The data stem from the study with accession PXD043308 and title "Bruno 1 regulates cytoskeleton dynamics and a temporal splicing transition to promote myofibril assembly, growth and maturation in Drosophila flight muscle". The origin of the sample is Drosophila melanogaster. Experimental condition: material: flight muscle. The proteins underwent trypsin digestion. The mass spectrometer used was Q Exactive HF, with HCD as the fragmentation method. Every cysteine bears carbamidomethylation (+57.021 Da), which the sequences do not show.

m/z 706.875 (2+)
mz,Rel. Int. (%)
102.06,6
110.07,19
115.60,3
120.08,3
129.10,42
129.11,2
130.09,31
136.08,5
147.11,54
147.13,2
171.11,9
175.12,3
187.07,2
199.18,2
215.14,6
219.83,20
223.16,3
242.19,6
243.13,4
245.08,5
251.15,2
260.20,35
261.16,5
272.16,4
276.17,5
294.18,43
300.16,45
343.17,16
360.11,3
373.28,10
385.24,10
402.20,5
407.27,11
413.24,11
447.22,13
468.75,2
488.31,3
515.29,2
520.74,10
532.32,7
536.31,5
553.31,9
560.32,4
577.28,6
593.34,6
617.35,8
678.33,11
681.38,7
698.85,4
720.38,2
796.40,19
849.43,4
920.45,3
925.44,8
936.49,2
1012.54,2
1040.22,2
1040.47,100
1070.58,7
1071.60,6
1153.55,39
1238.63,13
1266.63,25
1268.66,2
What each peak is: 147.11 (y1); 260.20 (y2); 373.28 (y3); 488.31 (y4); 617.35 (y5); 1070.58 (y9); 187.07 (b2); 343.17 (b3); 553.31 (b5); 681.38 (b6); 796.40 (b7); 925.44 (b8); 1040.47 (b9); 520.74 (b9^2+); 1153.55 (b10); 577.28 (b10^2+); 1266.63 (b11); 129.10 (y1-H2O); 130.09 (y1-NH3); 242.19 (y2-H2O); 1238.63 (a11); 245.08 (internal DE); 360.11 (internal DED); 102.06 (E immonium); 129.11 (R immonium)
Best hit: GERPIQDEDILK - 99%
PTMs: none; Calculated mass: 1411.7307 Da; Backbone bonds with an ion: 9 of 11; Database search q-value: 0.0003; Organism: Drosophila melanogaster; Neutral mass: 1411.735 Da; Termini: one end was not made by the enzyme